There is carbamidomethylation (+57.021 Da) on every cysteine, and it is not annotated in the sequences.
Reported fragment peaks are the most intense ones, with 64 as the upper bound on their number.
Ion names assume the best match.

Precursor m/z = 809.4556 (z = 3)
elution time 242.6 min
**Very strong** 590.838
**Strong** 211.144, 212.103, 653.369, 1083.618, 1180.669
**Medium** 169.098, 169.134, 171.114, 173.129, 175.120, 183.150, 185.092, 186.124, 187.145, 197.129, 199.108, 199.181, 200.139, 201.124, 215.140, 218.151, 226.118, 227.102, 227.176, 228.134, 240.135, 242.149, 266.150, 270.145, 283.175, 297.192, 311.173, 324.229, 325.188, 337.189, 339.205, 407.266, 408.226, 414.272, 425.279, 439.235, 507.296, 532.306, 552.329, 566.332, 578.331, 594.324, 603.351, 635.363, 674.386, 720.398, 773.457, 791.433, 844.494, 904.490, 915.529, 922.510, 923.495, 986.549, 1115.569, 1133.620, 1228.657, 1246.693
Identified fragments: 218.15 y2, 532.31 y6, 603.35 y7, 674.39 y8, 773.46 y9, 844.49 y10, 915.53 y11, 986.55 y12, 1083.62 y13, 1180.67 y14, 590.84 y14++, 439.24 b4, 552.33 b5, 653.37 b6, 922.51 b9, 1133.62 b12, 1246.69 b13, 200.14 y2-H2O, 201.12 y2-NH3, 635.36 b6-H2O, 904.49 b9-H2O, 169.10 int PA, 171.11 int GL, 183.15 int PL-CO, 187.15 int LT-CO, 197.13 int LT-H2O, 199.11 int TP, 199.18 int LL-CO, 211.14 int PL, 212.10 int PGG, 215.14 int LT, 227.18 int LL, 228.13 int GGL, 240.14 int PAA, 242.15 int AAV, 266.15 int PPA, 270.15 int TPA, 311.17 int PAAA, 324.23 int PLL, 325.19 int PGGL, 337.19 int PPAA, 408.23 int PPAAA, 425.28 int PLLT, 507.30 int PPAAAV
Suggested sequence: PMPLLTPATPGGLPPAAAVAAAAATAK (99%)
Explained intensity: 77%
Source protein: Poly(U)-binding-splicing factor PUF60 (PUF60, Q9UHX1)
Location: 306-332
Species: Homo sapiens
Precursor neutral mass: 2425.345 Da
Residues the ladder does not order: P1-L4, P7-T9, P10-G12, A22-T25, A26-K27

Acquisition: This one is from Homo sapiens. Recorded for this sample: material: cell line; strain: CAOV3. Fragmentation by HCD.